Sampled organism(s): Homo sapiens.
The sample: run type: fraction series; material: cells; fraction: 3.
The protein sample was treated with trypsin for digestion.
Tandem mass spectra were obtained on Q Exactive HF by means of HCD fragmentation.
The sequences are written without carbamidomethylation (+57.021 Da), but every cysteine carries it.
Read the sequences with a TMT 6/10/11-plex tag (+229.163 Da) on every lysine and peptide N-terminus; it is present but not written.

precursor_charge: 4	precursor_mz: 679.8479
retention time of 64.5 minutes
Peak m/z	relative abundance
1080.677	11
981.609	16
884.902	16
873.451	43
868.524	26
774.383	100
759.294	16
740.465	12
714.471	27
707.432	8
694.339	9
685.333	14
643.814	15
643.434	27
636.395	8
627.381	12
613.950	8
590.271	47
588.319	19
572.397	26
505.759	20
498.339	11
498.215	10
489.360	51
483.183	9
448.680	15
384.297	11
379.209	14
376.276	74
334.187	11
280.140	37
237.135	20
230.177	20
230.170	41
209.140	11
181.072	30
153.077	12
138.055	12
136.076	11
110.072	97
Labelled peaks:
y1+ +K	376.28
y2+ +L	489.36
y3+ +M(+15.99)	636.40
y4+ +A	707.43
b4+	588.32
b6+ +AD	774.38
b7+ +V	873.45
b8++ +H	505.76
b10++ +FE	643.81
b11++ +T	694.34
b14++ +HED	884.90
b14+++	590.27
b15+++ +A	613.95
y3-CH4SO+	572.40
y4-CH4SO+	643.43
y5-CH4SO+	714.47
b11-H2O++	685.33
int. VH-CO	209.14
int. VH	237.14
int. THED	483.18
Imm-H	110.07
cleaved tag	230.17
Sequence: ATGEADVHFETHEDAVAAM(+15.99)LK - 0.99
Modified residues: oxidation on M19
Calculated monoisotopic mass: 2715.3580 Da
Precursor error: +1.7 ppm
Intensity explained: 71%
Protein match: G-rich sequence factor 1 (GRSF1, Q12849)
Location: 439-459
Taxon: Homo sapiens
Observed mass: 2715.362 Da
Order taken from the database: A1-E4, A5-D6, F9-E10, H12-D14, V16-A17